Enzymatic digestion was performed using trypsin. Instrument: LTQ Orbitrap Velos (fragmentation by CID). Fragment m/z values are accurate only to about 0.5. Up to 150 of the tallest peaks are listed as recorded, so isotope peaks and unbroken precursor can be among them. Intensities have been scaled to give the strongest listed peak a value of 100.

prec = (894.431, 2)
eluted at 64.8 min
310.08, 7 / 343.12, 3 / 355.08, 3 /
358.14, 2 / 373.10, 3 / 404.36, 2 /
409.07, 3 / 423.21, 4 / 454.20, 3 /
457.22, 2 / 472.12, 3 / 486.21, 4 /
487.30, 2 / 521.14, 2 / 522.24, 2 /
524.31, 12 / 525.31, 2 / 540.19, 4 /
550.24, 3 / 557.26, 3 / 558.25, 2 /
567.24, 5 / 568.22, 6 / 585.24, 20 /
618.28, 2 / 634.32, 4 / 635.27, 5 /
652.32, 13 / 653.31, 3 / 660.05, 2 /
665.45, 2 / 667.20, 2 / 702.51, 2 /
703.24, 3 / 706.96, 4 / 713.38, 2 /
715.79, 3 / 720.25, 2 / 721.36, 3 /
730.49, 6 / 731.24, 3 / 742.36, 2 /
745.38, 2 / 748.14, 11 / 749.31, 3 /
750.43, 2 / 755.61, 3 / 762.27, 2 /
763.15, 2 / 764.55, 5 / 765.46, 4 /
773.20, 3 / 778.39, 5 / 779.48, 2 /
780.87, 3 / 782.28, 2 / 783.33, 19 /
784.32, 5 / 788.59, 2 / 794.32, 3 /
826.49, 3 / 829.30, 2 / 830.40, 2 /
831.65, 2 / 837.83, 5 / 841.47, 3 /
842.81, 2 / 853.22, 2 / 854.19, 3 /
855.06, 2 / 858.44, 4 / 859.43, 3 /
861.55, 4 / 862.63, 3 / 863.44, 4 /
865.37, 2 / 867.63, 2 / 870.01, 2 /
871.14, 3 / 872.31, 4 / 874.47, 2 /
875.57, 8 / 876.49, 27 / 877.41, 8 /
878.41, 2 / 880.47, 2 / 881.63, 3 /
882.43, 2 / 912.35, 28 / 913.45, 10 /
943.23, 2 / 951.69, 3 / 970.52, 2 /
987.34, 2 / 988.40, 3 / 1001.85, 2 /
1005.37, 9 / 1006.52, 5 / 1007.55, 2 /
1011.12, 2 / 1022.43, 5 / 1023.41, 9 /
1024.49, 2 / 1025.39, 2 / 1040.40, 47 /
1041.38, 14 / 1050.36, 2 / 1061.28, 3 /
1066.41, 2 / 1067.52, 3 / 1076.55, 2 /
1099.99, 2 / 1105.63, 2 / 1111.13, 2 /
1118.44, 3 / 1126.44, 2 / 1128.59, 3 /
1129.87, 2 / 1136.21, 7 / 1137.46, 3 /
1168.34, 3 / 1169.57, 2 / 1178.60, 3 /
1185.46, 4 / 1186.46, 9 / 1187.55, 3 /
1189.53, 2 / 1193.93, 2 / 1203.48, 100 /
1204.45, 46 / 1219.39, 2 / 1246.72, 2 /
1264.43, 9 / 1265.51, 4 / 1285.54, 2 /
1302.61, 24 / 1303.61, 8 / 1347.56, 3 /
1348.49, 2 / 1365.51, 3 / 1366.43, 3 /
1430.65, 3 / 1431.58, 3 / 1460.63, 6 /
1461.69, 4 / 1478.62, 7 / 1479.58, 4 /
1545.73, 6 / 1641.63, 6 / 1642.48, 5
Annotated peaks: 310.08 [y2 +YK], 423.21 [y3 +L], 524.31 [y4 +T], 652.32 [y5 +Q], 783.33 [y6 +M], 912.35 [y7 +E], 1040.40 [y8 +Q], 1203.48 [y9 +Y], 1302.61 [y10 +V], 1430.65 [y11 +Q], 1545.73 [y12 +D], 358.14 [b3 +LED], 486.21 [b4 +Q], 585.24 [b5 +V], 748.14 [b6 +Y], 876.49 [b7 +Q], 1005.37 [b8 +E], 1264.43 [b10 +MQ], 1365.51 [b11 +T], 1478.62 [b12 +L], 1641.63 [b13 +Y], 634.32 [y5-H2O], 635.27 [y5-NH3], 1022.43 [y8-H2O], 1023.41 [y8-NH3], 1185.46 [y9-H2O], 1186.46 [y9-NH3], 1285.54 [y10-NH3], 567.24 [b5-H2O], 568.22 [b5-NH3], 731.24 [b6-NH3], 987.34 [b8-H2O], 988.40 [b8-NH3], 1118.44 [b9-H2O], 1347.56 [b11-H2O], 1460.63 [b12-H2O], 557.26 [a5], 525.31 [y4 13C], 653.31 [y5 13C], 749.31 [b6 13C], 784.32 [y6 13C], 877.41 [b7 13C], 913.45 [y7 13C], 1006.52 [b8 13C], 1024.49 [y8-NH3 13C], 1041.38 [y8 13C], 1187.55 [y9-NH3 13C], 1204.45 [y9 13C], 1265.51 [b10 13C], 1303.61 [y10 13C], 1366.43 [b11 13C], 1461.69 [b12-H2O 13C], 1479.58 [b12 13C], 1642.48 [b13 13C]
Putative IDs: {"LEDQVYQEMQTLYK": 0.99}
Modifications: none
Elemental formula: C79H122N18O27S
Matched intensity: 68%
Bonds covered: 12 of 13
Neutral mass: 1786.847 Da